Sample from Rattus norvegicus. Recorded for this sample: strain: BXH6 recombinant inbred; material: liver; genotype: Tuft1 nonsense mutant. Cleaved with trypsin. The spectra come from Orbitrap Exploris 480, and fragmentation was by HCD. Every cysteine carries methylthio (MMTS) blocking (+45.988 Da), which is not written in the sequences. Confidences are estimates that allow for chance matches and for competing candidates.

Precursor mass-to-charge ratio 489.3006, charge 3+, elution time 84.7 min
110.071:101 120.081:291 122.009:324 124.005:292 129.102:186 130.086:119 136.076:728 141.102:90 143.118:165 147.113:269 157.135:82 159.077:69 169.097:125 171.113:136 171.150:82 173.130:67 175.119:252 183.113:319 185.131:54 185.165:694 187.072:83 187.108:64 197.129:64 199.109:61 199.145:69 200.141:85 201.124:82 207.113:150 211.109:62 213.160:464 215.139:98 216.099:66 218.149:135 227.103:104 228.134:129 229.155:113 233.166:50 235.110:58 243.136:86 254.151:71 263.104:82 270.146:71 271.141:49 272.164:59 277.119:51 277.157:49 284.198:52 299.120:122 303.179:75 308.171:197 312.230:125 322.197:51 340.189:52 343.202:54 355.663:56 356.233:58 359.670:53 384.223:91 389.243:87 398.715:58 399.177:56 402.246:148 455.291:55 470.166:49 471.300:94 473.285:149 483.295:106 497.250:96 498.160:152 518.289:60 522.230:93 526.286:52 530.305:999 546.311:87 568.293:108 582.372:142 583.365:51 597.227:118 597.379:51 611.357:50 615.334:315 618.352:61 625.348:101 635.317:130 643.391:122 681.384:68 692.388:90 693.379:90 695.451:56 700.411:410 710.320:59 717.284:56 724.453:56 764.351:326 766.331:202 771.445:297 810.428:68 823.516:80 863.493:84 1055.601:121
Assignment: VLVVGGGIAGLGAVQR
Certainty: secure, 99%
Runners-up: none close
Mods: none | Molecular formula: C65H116N20O18 | Precursor mass error: +1.6 ppm | Explained intensity: 33% | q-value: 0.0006 | Observed mass: 1464.880 Da | Order not shown by the fragments: V1-L2
Interpreted peaks: 175.119: y1 | 185.165: a2 | 213.160: b2 | 228.134: internal GGI | 271.141: internal VGGG | 303.179: y2 | 312.230: b3 | 322.197: y6^2 | 402.246: y3 | 473.285: y4 | 483.295: precursor-H2O^3 | 530.305: y5 | 582.372: b7 | 643.391: y6 | 695.451: b8 | 700.411: y7 | 771.445: y8 | 823.516: b10 | 1055.601: y12